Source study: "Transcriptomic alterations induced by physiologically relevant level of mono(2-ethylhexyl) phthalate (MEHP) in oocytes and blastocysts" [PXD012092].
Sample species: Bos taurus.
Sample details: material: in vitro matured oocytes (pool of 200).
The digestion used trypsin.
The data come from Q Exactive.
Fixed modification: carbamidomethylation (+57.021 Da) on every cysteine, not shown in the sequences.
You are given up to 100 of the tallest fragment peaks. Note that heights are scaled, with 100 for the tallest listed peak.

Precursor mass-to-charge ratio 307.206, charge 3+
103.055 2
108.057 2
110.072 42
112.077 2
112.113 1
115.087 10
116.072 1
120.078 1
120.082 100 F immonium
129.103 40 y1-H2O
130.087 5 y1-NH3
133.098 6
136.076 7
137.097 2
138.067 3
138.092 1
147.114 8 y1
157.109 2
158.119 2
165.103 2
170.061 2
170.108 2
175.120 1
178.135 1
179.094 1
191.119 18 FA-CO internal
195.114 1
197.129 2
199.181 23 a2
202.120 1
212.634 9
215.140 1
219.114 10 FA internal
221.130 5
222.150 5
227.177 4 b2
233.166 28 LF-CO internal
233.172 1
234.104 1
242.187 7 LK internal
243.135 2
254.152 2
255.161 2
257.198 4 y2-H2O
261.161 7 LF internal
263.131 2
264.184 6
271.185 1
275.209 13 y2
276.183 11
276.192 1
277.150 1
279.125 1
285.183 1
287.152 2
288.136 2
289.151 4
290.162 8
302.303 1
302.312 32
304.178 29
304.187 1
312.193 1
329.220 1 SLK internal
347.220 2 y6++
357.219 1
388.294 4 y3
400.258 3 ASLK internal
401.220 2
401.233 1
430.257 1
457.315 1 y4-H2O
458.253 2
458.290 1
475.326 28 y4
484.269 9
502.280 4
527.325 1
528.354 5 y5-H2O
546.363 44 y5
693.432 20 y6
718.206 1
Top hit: LLFASLKK
Reliability: confident
PTMs: none; Monoisotopic mass: 918.5902 Da; Matched intensity: 60%; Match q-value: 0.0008; Precursor neutral mass: 918.596 Da; Stretches of unproven order: none